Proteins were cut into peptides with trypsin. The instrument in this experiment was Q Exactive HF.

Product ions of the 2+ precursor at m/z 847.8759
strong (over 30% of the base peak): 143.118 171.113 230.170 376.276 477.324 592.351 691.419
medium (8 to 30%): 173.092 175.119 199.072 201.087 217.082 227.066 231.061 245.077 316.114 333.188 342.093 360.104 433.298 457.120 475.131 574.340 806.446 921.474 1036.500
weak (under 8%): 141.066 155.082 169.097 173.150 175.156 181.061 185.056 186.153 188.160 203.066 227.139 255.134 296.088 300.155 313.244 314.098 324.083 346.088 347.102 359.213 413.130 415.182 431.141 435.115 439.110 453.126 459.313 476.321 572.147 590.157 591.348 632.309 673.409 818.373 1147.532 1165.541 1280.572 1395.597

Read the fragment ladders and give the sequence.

Precursor neutral mass is 1693.737 Da (m/z 847.8759, charge state 2+).

y series from the C-terminal end, starting value H2O + H+ (19.018):
y1 376.276: +357.258 = K(+229.16)
y2 477.324: +101.048 = T
y3 592.351: +115.027 = D
y4 691.419: +99.068 = V
y5 806.446: +115.027 = D
y6 921.474: +115.028 = D
y7 1036.500: +115.026 = D
y8 1165.541: +129.041 = E
y9 1280.572: +115.031 = D
y10 1395.597: +115.025 = D
Subtracting the last y ion from MH+: 299.15 = a gap consistent with L/I + W

Reading from the N-terminal end, the b series starts at a proton (1.007):
b2 171.113: +170.106 = a gap consistent with A + V, or G + L/I
b3 300.155: +129.042 = E
b4 415.182: +115.027 = D

Partial sequence: [170.106 Da]EDDEDDDVDTK(tmt).

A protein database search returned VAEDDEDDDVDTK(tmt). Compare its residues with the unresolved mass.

170.106: VA, 170.106 by calculation
Whole peptide: calculated 1693.737 Da, measured 1693.737.

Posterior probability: 99%
Ion assignments:
143.12	a2
171.11	b2
173.09	int(AE-CO)
199.07	int(DT-H2O)
201.09	int(AE)
203.07	int(DD-CO)
217.08	int(DT)
227.07	int(ED-H2O)
230.17	cleaved tag
231.06	int(DD)
245.08	int(ED)
300.16	b3
316.11	int(AED)
342.09	int(EDD-H2O)
346.09	int(DDD)
360.10	int(EDD)
376.28	y1
415.18	b4
431.14	int(AEDD)
459.31	y2-H2O
475.13	int(DDED)
477.32	y2
574.34	y3-H2O
592.35	y3
673.41	y4-H2O
691.42	y4
806.45	y5
921.47	y6
1036.50	y7
1147.53	y8-H2O
1165.54	y8
1280.57	y9
1395.60	y10